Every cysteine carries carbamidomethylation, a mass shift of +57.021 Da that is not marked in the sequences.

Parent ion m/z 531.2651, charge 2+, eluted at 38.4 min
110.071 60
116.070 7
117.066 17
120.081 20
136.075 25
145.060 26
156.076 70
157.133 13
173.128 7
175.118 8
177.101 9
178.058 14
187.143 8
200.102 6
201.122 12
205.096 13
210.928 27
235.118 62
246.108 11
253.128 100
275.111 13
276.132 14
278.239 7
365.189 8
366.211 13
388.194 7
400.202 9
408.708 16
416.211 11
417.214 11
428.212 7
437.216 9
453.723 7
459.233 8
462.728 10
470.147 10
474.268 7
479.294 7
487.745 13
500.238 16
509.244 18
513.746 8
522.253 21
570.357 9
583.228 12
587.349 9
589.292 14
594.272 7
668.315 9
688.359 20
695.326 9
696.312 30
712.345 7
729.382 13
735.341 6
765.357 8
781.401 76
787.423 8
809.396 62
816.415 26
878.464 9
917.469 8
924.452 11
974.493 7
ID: SGTQGNRWR 0.95
Chemical formula: C43H68N18O14 | Monoisotopic mass: 1060.5162 Da | Error: -0.6 ppm | Share of listed intensity explained: 17% | Bonds covered: 5 of 8 | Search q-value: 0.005 | Measured neutral mass: 1060.516 Da | Specificity: one end was not made by the enzyme | Residues whose order the peaks leave open: G5-W8
Labelled peaks:
110.071 60 ?
116.070 7 ?
117.066 17 a2
120.081 20 ?
136.075 25 ?
145.060 26 b2
156.076 70 ?
157.133 13 ?
173.128 7 ?
175.118 8 y1
177.101 9 ?
178.058 14 ?
187.143 8 ?
200.102 6 ?
201.122 12 ?
205.096 13 ?
210.928 27 ?
235.118 62 ?
246.108 11 b3
253.128 100 ?
275.111 13 ?
276.132 14 ?
278.239 7 ?
365.189 8 ?
366.211 13 ?
388.194 7 ?
400.202 9 y6-NH3²⁺
408.708 16 y6²⁺
416.211 11 ?
417.214 11 ?
428.212 7 ?
437.216 9 ?
453.723 7 ?
459.233 8 y7²⁺
462.728 10 ?
470.147 10 ?
474.268 7 ?
479.294 7 ?
487.745 13 y8²⁺
500.238 16 ?
509.244 18 ?
513.746 8 ?
522.253 21 prec-H2O²⁺
570.357 9 ?
583.228 12 ?
587.349 9 ?
589.292 14 ?
594.272 7 ?
668.315 9 ?
688.359 20 y5
695.326 9 ?
696.312 30 ?
712.345 7 ?
729.382 13 ?
735.341 6 ?
765.357 8 ?
781.401 76 ?
787.423 8 ?
809.396 62 ?
816.415 26 y6
878.464 9 ?
917.469 8 y7
924.452 11 ?
974.493 7 y8

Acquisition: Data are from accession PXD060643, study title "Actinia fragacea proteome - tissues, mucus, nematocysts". The sample was sourced from Actinia fragacea. Enzyme: trypsin. Instrument: Q Exactive HF.